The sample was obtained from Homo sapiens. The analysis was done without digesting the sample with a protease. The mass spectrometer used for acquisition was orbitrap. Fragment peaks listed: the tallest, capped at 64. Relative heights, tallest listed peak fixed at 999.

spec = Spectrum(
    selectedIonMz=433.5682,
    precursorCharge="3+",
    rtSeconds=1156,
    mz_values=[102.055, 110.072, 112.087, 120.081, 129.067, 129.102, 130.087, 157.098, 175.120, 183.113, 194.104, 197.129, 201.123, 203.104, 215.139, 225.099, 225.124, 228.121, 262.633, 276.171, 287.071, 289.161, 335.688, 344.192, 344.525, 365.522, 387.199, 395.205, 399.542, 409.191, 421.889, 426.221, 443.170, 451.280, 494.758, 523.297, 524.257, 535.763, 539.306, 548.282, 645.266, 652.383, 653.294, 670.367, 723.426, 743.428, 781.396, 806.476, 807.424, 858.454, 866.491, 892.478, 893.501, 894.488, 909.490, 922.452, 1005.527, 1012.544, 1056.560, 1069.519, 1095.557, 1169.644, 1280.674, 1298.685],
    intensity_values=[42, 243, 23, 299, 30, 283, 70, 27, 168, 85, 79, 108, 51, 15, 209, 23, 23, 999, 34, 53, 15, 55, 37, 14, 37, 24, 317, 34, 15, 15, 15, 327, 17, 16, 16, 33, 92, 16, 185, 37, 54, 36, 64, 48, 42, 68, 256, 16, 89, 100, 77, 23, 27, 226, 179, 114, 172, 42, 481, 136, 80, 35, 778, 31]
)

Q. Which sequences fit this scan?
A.
1. EIFKKEHPDR - confident

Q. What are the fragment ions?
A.
a1 102.06
H immonium 110.07
R-NH3 immonium 112.09
F immonium 120.08
y1 175.12
y3^2 194.10
a2 215.14
b2-H2O 225.12
y4^2 262.63
y3 387.20
int(KEH) 395.21
int(KKEH) 523.30
y4 524.26
y6 781.40
b7-H2O 894.49
y7 909.49
y8 1056.56
y9 1169.64
prec 1298.69
Further peaks fit a co-eluting peptide: TTHSM[Oxidation]ALIHNR [z=3] - b2 203.10, y2 289.16, y3 426.22, y4 539.31, b6 645.27, y6 723.43